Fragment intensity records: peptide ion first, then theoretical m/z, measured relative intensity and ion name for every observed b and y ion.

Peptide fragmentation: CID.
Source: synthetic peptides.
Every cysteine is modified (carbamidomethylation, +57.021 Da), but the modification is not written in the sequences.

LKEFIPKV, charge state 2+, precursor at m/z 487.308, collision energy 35
228.663	1	y4²⁺
242.186	32	b2
246.181	7	y2
343.234	84	y3
364.721	2	b6²⁺
371.229	20	b3
428.768	15	b7²⁺
430.766	31	y7²⁺
456.318	14	y4
518.297	14	b4
603.386	31	y5
631.381	73	b5
728.434	11	b6
732.429	100	y6
856.529	8	b7
860.524	3	y7

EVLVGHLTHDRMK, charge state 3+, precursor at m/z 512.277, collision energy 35
217.631	2	y3²⁺
229.118	6	b2
275.144	1	y4²⁺
278.153	1	y2
342.202	3	b3
343.674	3	y5²⁺
394.198	5	y6²⁺
425.245	3	b8²⁺
434.254	7	y3
441.271	11	b4
450.740	7	y7²⁺
493.775	26	b9²⁺
498.292	12	b5
519.269	5	y8²⁺
547.780	100	y9²⁺
549.281	5	y4
551.288	3	b10²⁺
597.314	41	y10²⁺
629.339	17	b11²⁺
635.351	1	b6
653.856	39	y11²⁺
686.340	3	y5
694.859	30	b12²⁺
703.390	16	y12²⁺
787.388	1	y6

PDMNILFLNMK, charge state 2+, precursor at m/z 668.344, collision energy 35
213.087	8	b2
278.153	4	y2
344.127	7	b3
392.196	20	y3
439.762	2	y7²⁺
458.170	16	b4
505.280	25	y4
571.254	37	b5
619.817	2	y10²⁺
652.349	56	y5
684.339	12	b6
765.433	100	y6
831.407	12	b7
878.517	22	y7
944.491	8	b8
992.560	25	y8
1058.534	5	b9
1123.600	28	y9
1189.574	3	b10
1238.627	9	y10

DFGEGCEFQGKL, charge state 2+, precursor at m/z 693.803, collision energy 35
260.197	7	y2
263.103	21	b2
317.218	50	y3
320.124	12	b3
441.213	13	y7²⁺
445.277	28	y4
449.167	29	b4
469.724	3	y8²⁺
506.188	7	b5
534.245	7	y9²⁺
562.756	79	y10²⁺
592.345	36	y5
628.256	37	b11²⁺
636.290	24	y11²⁺
666.219	26	b6
721.388	18	y6
795.261	32	b7
881.419	17	y7
938.440	97	y8
942.330	46	b8
1067.483	12	y9
1070.388	100	b9
1124.504	51	y10
1127.410	29	b10
1255.505	4	b11

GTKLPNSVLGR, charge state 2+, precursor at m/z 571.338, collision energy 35
175.119	2	y1
232.140	1	y2
287.171	5	b3
345.224	2	y3
371.714	2	y7²⁺
400.255	39	b4
428.256	3	y8²⁺
444.293	1	y4
492.303	12	y9²⁺
497.308	1	b5
531.325	6	y5
611.351	3	b6
645.368	2	y6
698.383	2	b7
742.421	100	y7
855.505	18	y8
967.557	2	b10